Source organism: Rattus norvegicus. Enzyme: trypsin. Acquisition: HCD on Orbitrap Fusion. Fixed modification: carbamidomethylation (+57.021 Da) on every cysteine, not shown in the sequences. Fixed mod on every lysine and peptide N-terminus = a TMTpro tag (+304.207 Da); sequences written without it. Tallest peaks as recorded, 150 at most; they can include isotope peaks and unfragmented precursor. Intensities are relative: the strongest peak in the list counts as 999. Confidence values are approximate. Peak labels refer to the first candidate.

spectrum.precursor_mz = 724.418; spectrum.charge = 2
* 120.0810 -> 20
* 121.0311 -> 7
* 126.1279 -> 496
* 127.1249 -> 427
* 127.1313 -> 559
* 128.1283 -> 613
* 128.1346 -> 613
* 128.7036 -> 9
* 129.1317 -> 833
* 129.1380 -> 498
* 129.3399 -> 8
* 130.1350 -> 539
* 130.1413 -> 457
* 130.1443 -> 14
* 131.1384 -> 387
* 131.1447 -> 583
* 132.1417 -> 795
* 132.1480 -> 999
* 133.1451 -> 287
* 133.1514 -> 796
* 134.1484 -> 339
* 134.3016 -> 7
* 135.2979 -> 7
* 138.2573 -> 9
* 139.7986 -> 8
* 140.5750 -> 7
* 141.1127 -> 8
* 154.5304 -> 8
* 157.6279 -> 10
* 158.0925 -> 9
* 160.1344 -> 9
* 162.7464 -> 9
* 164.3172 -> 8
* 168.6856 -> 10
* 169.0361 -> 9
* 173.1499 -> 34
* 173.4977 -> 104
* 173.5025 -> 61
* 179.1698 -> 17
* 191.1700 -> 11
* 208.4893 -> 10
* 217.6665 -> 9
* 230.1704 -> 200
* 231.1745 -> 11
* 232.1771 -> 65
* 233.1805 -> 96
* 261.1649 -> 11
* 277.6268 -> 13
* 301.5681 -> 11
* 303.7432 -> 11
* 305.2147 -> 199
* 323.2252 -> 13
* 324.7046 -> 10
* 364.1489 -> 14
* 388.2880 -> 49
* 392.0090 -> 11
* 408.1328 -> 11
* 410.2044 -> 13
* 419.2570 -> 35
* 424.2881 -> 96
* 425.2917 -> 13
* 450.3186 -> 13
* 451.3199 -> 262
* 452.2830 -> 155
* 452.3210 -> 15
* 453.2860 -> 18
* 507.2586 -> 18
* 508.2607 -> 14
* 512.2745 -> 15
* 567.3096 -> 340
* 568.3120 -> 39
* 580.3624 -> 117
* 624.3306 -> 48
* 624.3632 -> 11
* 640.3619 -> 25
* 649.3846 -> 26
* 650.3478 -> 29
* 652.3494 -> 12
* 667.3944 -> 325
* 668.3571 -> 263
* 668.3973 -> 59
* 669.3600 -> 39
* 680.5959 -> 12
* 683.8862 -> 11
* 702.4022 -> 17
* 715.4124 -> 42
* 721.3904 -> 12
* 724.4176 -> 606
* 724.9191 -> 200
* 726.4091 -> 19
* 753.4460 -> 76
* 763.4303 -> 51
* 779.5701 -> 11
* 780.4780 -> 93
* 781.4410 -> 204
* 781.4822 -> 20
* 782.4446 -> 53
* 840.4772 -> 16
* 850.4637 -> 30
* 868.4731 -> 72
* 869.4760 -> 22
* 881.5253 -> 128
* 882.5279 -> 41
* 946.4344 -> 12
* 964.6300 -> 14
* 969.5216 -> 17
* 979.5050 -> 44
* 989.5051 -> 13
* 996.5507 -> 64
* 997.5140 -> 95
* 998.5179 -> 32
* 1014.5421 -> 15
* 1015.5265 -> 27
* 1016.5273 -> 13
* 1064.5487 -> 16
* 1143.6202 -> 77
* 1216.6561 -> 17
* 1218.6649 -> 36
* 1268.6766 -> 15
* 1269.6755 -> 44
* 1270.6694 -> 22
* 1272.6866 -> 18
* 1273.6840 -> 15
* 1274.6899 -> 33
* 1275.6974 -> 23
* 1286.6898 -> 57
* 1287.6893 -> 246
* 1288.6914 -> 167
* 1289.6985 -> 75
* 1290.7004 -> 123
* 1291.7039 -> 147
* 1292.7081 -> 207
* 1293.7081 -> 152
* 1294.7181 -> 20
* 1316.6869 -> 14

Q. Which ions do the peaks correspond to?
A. 120.0810 imm F | 126.1279 reporter ion | 127.1249 reporter ion | 127.1313 reporter ion | 128.1283 reporter ion | 128.1346 reporter ion | 129.1317 reporter ion | 129.1380 reporter ion | 130.1350 reporter ion | 130.1413 reporter ion | 130.1443 reporter ion | 131.1384 reporter ion | 131.1447 reporter ion | 132.1417 reporter ion | 132.1480 reporter ion | 133.1451 reporter ion | 133.1514 reporter ion | 134.1484 reporter ion | 305.2147 tag ion | 424.2881 a1 | 425.2917 a1 13C | 451.3199 y1 | 452.2830 b1 | 452.3210 y1 13C | 453.2860 b1 13C | 567.3096 b2 | 568.3120 b2 13C | 580.3624 y2 | 640.3619 a3 | 649.3846 y3-H2O | 650.3478 b3-H2O | 667.3944 y3 | 668.3571 b3 | 668.3973 y3 13C | 669.3600 b3 13C | 715.4124 precursor-H2O^2 | 724.4176 precursor^2 | 724.9191 precursor^2 13C | 753.4460 a4 | 763.4303 b4-H2O | 780.4780 y4 | 781.4410 b4 | 781.4822 y4 13C | 782.4446 b4 13C | 840.4772 a5 | 850.4637 b5-H2O | 868.4731 b5 | 869.4760 b5 13C | 881.5253 y5 | 882.5279 y5 13C | 969.5216 a6 | 979.5050 b6-H2O | 996.5507 y6 | 997.5140 b6 | 998.5179 b6 13C

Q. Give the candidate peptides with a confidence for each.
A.
1) FDTISEK	0.99